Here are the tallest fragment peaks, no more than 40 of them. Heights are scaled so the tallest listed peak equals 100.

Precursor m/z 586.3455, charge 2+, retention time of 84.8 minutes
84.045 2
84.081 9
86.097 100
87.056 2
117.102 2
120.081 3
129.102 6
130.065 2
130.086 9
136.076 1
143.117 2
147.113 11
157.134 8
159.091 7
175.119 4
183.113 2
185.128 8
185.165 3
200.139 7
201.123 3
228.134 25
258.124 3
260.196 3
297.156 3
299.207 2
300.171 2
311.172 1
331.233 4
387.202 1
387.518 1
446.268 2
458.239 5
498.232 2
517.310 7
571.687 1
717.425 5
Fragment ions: 147.113 y1 +K, 260.196 y2 +I, 331.233 y3 +A, 517.310 y4 +W, 717.425 y6 +SI, 228.134 b3 +GGI, 129.102 y1-H2O, 130.086 y1-NH3, 87.056 a2, 200.139 a3, 157.134 int(AI-CO), 183.113 int(SI-H2O), 185.128 int(AI), 201.123 int(SI), 258.124 int(WA), 300.171 int(IW), 387.202 int(SIW), 458.239 int(SIWA), 84.045 immonium Q-NH3, 84.081 immonium K-NH3, 86.097 immonium L/I, 159.091 immonium W
Peptide call: GGIVQSIWAIK (0.99)
Monoisotopic mass: 1170.6761 Da
Mass error: +0.3 ppm
Bond coverage: 6 of 10
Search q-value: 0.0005
From protein: Peptidase M20/M25/M40 family protein (BG04_2619, A0A0B6AJM8)
Protein positions: 117-127
Organism: Priestia megaterium

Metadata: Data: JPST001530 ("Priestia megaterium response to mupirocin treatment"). Taxon: Priestia megaterium NBRC 15308 = ATCC 14581. Experimental condition: strain: NBRC 15308 (ATCC 14581). The protein sample was treated with trypsin for digestion. MS/MS acquired on Q Exactive.